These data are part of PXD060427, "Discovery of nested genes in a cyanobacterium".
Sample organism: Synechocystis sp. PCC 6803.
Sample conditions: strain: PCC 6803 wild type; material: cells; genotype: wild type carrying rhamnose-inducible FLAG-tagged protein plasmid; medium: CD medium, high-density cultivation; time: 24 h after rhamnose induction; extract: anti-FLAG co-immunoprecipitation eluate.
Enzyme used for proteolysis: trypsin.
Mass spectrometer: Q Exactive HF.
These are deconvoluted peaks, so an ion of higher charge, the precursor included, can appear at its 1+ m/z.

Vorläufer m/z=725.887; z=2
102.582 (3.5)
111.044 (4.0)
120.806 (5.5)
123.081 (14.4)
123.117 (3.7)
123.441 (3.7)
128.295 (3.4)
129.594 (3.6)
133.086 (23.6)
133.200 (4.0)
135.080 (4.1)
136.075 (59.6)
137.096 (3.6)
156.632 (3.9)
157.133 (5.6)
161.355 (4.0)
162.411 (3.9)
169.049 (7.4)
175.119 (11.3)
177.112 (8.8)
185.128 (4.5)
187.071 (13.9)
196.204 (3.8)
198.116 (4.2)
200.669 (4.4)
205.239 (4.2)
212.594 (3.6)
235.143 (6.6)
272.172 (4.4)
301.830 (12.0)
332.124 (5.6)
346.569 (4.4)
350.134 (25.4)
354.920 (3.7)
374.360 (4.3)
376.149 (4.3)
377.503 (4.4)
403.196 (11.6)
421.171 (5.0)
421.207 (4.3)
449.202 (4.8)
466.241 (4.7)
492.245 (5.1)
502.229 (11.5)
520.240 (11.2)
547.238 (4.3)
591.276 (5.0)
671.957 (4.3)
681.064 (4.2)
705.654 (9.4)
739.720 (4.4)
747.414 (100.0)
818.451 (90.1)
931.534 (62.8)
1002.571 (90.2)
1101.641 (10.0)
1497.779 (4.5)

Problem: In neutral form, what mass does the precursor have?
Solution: 1449.759 Da = 2 × (m/z − 1.00728).

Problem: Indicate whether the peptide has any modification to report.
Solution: None to report.

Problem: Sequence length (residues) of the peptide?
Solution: Length: 13 residues.

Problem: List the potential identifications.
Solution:
  EGYVAIAPAIYQR (99%)

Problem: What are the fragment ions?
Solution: y1 +R at 175.119; y3 +YQ at 466.241; y6 +PAI at 747.414; y7 +A at 818.451; y8 +I at 931.534; y9 +A at 1002.571; y10 +V at 1101.641; b2 +EG at 187.071; b3 +Y at 350.134; b4 +V at 449.202; b5 +A at 520.240; b3-H2O at 332.124; b5-H2O at 502.229; a4 at 421.207; a5 at 492.245; int. AI-CO at 157.133; int. AI at 185.128; Y immonium at 136.075